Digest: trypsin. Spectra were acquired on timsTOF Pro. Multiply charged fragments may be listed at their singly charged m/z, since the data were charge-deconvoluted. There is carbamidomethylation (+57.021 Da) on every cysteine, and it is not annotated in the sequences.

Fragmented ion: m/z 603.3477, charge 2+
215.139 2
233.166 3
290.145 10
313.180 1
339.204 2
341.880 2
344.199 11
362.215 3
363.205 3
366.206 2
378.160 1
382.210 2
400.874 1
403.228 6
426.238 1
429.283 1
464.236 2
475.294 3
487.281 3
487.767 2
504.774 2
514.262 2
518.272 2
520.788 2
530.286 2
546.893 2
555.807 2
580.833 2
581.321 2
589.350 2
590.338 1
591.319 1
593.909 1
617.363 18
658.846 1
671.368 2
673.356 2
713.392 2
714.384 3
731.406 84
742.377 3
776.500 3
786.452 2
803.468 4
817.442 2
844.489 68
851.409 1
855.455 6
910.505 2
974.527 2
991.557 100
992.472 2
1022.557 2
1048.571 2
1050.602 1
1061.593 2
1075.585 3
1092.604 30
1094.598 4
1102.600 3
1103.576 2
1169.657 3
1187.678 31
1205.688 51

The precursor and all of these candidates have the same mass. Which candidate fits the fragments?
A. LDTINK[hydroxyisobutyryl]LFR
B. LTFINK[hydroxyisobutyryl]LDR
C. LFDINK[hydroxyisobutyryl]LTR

B, which is LTFINK[hydroxyisobutyryl]LDR.

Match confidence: 90%
Interpreted peaks: 290.145 [y2] | 403.228 [y3] | 617.363 [y4] | 731.406 [y5] | 366.206 [y5²⁺] | 844.489 [y6] | 991.557 [y7] | 1092.604 [y8] | 215.139 [b2] | 475.294 [b4] | 803.468 [b6] | 713.392 [y5-H2O] | 714.384 [y5-NH3] | 974.527 [y7-NH3] | 487.281 [y7-H2O²⁺] | 487.767 [y7-NH3²⁺] | 1075.585 [y8-NH3] | 344.199 [b3-H2O] | 1205.688 [parent]